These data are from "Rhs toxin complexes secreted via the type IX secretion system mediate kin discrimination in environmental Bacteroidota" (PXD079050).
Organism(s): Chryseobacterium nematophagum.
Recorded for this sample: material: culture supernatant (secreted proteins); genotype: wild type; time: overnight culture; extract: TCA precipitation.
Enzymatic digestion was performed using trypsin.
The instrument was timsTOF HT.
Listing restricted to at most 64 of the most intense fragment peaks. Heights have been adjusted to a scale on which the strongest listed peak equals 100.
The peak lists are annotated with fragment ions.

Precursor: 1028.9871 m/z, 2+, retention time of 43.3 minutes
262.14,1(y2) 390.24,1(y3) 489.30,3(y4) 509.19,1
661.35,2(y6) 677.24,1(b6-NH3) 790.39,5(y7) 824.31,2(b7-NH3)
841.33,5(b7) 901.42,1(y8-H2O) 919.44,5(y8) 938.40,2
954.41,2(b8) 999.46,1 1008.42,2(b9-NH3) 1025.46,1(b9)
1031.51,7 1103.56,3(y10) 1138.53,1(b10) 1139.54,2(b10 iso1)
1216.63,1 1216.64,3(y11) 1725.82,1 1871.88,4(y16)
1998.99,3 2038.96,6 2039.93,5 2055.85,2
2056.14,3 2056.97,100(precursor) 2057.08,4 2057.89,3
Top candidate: ANFSC[Carbamidomethyl]NFLAIEEGDVKDK
Reliability: 0.99
Lower-ranked matches: -
PTMs: carbamidomethylation on C5
Elemental formula: C89H137N23O31S
Theoretical neutral mass: 2055.9572 Da
Precursor mass error: +1.2 ppm
Matched intensity: 78%
Bond coverage: 10 of 17
Taxon: Chryseobacterium nematophagum
Order not shown by the fragments: A1-N2, F3-F7, G13-D14, D17-K18